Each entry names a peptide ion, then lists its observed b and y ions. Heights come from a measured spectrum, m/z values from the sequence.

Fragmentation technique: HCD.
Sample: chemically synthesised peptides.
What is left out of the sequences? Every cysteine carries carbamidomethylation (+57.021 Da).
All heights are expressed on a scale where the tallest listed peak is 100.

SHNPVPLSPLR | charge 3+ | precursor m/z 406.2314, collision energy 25
x=175.119 y=3 y1+
x=193.132 y=2 y3++
x=225.098 y=13 b2+
x=236.648 y=1 y4++
x=268.135 y=2 b5++
x=316.661 y=4 b6++
x=339.141 y=24 b3+
x=341.716 y=22 y6++
x=385.256 y=10 y3+
x=436.194 y=23 b4+
x=472.288 y=26 y4+
x=535.262 y=17 b5+
x=585.372 y=11 y5+
x=682.425 y=100 y6+
x=745.399 y=1 b7+

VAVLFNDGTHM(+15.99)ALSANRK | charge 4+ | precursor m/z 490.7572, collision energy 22
x=171.113 y=61 b2+
x=270.181 y=22 b3+
x=383.265 y=5 b4+
x=401.208 y=4 y11+++
x=477.565 y=8 y13+++
x=488.294 y=2 y4+
x=522.274 y=3 y9++
x=526.588 y=76 y14+++
x=564.283 y=97 y15+++
x=572.798 y=1 y10++
x=575.326 y=8 y5+
x=597.305 y=100 y16+++
x=601.309 y=12 y11++
x=620.984 y=29 y17+++
x=636.806 y=1 b12++
x=658.822 y=13 y12++
x=688.410 y=1 y6+
x=715.844 y=38 y13++
x=789.378 y=61 y14++
x=845.920 y=17 y15++

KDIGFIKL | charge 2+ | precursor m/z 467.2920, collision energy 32
x=132.102 y=23 y1+
x=244.129 y=42 b2+
x=260.197 y=100 y2+
x=357.213 y=35 b3+
x=373.281 y=15 y3+
x=414.235 y=8 b4+
x=561.303 y=77 b5+
x=577.371 y=31 y5+
x=674.387 y=73 b6+
x=690.455 y=23 y6+
x=802.482 y=12 b7+
x=805.482 y=42 y7+

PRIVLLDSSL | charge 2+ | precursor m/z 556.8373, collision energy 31
x=132.102 y=36 y1+
x=219.134 y=56 y2+
x=254.161 y=6 b2+
x=290.202 y=8 b5++
x=306.166 y=7 y3+
x=346.745 y=8 b6++
x=367.245 y=4 b3+
x=404.258 y=30 b7++
x=447.774 y=9 b8++
x=466.314 y=33 b4+
x=579.398 y=74 b5+
x=692.482 y=58 b6+
x=807.509 y=100 b7+
x=894.541 y=45 b8+
x=981.573 y=34 b9+